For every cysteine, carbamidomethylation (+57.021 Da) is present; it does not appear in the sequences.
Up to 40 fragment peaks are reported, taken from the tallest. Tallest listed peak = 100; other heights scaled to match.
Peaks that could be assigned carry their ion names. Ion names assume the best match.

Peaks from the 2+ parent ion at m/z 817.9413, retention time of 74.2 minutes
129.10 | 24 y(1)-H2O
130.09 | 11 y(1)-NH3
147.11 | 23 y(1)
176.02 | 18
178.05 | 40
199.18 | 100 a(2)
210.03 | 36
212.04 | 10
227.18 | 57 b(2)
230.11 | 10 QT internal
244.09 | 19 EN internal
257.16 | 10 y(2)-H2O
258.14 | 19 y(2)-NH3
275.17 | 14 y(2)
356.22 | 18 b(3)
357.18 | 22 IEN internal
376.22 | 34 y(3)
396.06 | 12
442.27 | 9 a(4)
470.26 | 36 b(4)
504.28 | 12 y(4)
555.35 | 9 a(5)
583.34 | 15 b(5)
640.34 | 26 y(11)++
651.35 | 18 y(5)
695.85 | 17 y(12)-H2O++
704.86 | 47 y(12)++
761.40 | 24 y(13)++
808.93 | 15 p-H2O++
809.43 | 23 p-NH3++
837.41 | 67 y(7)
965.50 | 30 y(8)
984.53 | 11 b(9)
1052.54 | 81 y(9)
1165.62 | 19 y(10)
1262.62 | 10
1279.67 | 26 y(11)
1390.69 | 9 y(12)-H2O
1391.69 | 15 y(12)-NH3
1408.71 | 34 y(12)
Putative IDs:
  IIENLSKGEFQTQK 0.99
Theoretical neutral mass: 1633.8675 Da
Explained intensity: 88%
Bonds covered: 12 of 13
From protein: Karyopherin alpha 3 (Kap-alpha3, O76522)
Protein's organism: Drosophila melanogaster

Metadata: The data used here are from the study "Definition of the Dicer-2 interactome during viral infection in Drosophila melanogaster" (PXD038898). Species of origin: Drosophila melanogaster. Recorded for this sample: material: whole adult flies; extract: anti-GFP immunoprecipitate. Digestion was done with trypsin. The instrument in this experiment was Q Exactive.